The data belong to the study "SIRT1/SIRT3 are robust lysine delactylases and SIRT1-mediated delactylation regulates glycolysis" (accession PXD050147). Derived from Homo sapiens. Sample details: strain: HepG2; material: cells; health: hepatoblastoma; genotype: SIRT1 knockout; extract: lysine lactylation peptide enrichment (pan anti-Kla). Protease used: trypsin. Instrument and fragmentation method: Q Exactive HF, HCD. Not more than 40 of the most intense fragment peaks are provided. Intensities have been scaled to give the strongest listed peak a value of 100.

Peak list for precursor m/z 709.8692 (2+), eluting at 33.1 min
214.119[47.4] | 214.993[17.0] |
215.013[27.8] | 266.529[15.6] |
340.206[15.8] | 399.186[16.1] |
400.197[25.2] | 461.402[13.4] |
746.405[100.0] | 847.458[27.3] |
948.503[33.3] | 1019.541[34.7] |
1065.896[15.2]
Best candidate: VNWATTPSSQK[+72.0211]K, doubtful
Fragment annotation:
m/z 214.119: b2
m/z 400.197: b3
m/z 746.405: y6
m/z 847.458: y7
m/z 948.503: y8
m/z 1019.541: y9